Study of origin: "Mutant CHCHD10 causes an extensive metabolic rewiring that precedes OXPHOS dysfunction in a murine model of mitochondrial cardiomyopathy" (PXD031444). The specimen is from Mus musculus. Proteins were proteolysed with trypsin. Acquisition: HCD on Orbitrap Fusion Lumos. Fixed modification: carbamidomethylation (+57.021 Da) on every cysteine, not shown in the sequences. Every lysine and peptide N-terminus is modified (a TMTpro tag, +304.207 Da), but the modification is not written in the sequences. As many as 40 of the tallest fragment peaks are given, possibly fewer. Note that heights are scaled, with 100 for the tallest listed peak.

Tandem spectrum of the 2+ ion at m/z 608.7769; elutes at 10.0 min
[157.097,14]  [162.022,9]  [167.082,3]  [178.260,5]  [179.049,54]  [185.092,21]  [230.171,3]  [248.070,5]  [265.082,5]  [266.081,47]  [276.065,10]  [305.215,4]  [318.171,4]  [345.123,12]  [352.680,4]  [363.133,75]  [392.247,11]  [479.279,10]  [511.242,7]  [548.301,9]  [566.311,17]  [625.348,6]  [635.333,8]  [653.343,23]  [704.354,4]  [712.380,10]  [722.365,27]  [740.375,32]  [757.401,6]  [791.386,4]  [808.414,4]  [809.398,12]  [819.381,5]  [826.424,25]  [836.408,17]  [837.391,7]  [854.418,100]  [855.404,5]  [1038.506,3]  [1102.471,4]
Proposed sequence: SSSSSNPSC
Match probability: 99%
Competing matches: none close
Monoisotopic mass: 1215.5362 Da | Error: +2.5 ppm | Bonds covered: 8 of 8 | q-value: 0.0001 | Taxon: Mus musculus | Order not fixed by the main ion series: none
Peak identities:
ion	m/z
internal PS-CO	157.10
internal PS-H2O	167.08
y1	179.05
internal PS	185.09
y2-H2O	248.07
y2	266.08
intact tag	305.22
y3-H2O	345.12
y3	363.13
b1	392.25
b2	479.28
b3-H2O	548.30
b3	566.31
a4	625.35
b4-H2O	635.33
b4	653.34
a5	712.38
b5-H2O	722.37
b5	740.38
a6	826.42
b6-H2O	836.41
b6-NH3	837.39
b6	854.42
b8	1038.51